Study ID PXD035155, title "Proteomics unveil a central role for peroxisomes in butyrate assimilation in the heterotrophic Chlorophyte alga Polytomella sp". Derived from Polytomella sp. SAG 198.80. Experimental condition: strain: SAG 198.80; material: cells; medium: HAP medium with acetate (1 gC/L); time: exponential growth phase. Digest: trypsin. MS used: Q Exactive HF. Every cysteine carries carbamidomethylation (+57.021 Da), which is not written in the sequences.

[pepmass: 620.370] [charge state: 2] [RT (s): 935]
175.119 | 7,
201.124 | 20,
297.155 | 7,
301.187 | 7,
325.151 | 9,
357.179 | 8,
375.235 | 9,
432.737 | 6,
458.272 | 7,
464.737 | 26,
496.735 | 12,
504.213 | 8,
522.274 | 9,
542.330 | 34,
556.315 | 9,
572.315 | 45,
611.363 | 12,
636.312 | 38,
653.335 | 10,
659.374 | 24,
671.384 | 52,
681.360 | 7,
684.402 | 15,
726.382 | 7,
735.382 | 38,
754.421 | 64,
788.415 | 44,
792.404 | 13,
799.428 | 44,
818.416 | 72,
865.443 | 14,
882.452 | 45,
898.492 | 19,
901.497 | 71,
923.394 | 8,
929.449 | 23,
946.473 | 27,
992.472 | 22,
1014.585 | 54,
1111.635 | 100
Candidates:
1. KPLLESGTLGPK, probability 0.99
Formula: C56H98N14O17
Share of listed intensity explained: 30%
Bonds covered: 6 of 11
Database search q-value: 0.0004
Protein match: Ubiquitin-activating enzyme E1 C-terminal domain-containing protein (PPAR00522_LOCUS579, A0A7S0Y9F7)
Stretches of unproven order: S6-L9, G10-K12
Fragment matches:
  301.187 y3+ +GPK
  659.374 y7+
  788.415 y8+ +E
  901.497 y9+ +L
  1014.585 y10+ +L
  1111.635 y11+ +P
  611.363 precursor-H2O++